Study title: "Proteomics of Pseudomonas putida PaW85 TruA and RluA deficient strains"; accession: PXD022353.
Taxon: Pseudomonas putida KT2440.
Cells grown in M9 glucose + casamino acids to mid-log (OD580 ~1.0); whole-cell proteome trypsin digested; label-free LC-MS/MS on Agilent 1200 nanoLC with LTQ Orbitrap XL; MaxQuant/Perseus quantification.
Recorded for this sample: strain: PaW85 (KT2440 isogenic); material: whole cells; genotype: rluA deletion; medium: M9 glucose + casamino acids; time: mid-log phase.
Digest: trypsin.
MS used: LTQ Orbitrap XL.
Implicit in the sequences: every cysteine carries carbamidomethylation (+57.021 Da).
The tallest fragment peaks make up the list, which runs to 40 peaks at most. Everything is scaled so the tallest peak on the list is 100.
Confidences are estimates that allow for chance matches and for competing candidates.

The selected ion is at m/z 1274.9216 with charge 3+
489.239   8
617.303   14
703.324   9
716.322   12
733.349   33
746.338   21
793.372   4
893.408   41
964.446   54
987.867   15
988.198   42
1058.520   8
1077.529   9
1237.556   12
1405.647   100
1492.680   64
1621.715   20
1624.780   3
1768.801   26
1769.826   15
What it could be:
1. [Gln->pyro-Glu]-QIAEQYPDLANGIEVTDDVFESPACIAFEQAENR: 0.90
PTMs: cyclisation to pyroglutamate on the N-terminus
Chemical formula: C166H248N42O60S
Precursor mass error: +1.6 ppm
Share of listed intensity explained: 77%
Bond coverage: 13 of 33
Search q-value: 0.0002
Protein's organism: Pseudomonas putida
Marked peaks: 489.239 y4, 617.303 y5, 703.324 y12++, 716.322 b6, 746.338 y6, 893.408 y7, 964.446 y8, 1077.529 y9, 1237.556 y10, 1405.647 y12, 1492.680 y13, 1621.715 y14, 1624.780 b15, 1768.801 y15